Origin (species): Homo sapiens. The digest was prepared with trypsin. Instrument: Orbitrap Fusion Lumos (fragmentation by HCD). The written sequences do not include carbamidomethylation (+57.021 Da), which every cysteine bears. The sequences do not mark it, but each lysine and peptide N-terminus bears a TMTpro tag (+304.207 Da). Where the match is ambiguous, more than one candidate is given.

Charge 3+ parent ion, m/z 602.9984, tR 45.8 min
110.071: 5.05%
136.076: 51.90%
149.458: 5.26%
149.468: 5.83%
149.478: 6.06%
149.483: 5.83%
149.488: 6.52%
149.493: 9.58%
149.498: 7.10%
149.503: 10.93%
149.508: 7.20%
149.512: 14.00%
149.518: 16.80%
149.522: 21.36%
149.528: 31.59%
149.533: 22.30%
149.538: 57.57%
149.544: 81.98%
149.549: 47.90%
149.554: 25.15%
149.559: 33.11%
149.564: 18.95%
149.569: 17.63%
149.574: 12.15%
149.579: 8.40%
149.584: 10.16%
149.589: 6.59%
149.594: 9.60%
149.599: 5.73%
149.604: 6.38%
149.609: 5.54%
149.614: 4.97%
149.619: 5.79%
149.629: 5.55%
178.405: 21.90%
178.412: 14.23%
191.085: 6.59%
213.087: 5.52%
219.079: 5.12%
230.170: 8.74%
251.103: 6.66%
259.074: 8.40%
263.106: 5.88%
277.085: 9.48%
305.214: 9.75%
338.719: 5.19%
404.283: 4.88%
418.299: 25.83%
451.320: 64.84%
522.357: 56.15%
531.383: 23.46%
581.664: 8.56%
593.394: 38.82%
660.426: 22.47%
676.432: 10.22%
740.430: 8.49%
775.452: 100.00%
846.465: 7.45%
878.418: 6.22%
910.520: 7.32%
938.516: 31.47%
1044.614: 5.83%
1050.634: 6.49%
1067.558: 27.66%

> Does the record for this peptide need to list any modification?
Yes. Modification list: oxidation on M7.

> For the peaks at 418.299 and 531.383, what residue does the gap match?
The interval measures 113.084 and matches leucine or isoleucine (L/I), residue mass 113.084.

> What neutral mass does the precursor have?
1805.973 Da, obtained as 3 × (m/z − 1.00728).

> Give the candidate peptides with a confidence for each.
LLEDYEM(ox)AAK
Probability correct: 99%

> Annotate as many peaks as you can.
imm Y = 136.08 | whole tag = 305.21 | b1 = 418.30 | y1 = 451.32 | y2 = 522.36 | b2 = 531.38 | p-64^3 = 581.66 | y3 = 593.39 | b3 = 660.43 | y4-64 = 676.43 | y4 = 740.43 | b4 = 775.45 | a5 = 910.52 | b5 = 938.52 | b6 = 1067.56